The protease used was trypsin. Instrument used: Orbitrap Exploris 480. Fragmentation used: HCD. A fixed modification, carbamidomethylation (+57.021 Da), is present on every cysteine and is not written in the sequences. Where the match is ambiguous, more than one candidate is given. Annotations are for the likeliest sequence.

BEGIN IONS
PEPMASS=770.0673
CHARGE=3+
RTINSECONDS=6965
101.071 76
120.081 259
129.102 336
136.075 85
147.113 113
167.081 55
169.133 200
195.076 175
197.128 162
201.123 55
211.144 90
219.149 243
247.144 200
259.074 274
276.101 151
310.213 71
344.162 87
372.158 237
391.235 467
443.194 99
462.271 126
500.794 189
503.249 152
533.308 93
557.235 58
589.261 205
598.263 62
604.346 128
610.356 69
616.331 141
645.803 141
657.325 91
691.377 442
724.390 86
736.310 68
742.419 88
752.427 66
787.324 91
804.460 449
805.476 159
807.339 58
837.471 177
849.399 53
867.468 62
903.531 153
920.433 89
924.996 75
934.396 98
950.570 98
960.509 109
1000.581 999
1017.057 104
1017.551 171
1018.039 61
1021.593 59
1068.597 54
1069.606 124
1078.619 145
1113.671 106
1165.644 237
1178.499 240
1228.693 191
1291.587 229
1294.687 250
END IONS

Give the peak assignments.
101.071 a1+ | 120.081 immonium F | 129.102 y1-H2O+ | 147.113 y1+ | 169.133 int(PV-CO) | 197.128 int(PV) | 201.123 int(LS) | 211.144 int(LP) | 259.074 b2-NH3+ | 276.101 b2+ | 310.213 int(LPV) | 372.158 b3-NH3+ | 391.235 y3+ | 443.194 b4-NH3+ | 462.271 y4+ | 500.794 y10++ | 533.308 y5+ | 557.235 b5-H2O+ | 589.261 b10-H2O++ | 598.263 b10++ | 604.346 y6+ | 645.803 b11-H2O++ | 691.377 y7+ | 752.427 y14++ | 787.324 b7-H2O+ | 804.460 y8+ | 867.468 y16++ | 903.531 y9+ | 924.996 y17++ | 934.396 b8-H2O+ | 960.509 y18++ | 1000.581 y10+ | 1017.057 y19++ | 1017.551 y19++ M+1 | 1113.671 y11+ | 1178.499 b10-NH3+ | 1228.693 y12+ | 1291.587 b11-NH3+

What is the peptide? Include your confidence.
QM[Oxidation]LADTEFKDLPVLSAAAPFK 99%
Likely co-fragmented peptide: VFESGAILTYLAEK (2+, m/z 770.92): 247.144 b2+ | 724.390 y6+ | 837.471 y7+ | 1021.593 y9+ | 1078.619 y10+ | 1165.644 y11+ | 1294.687 y12+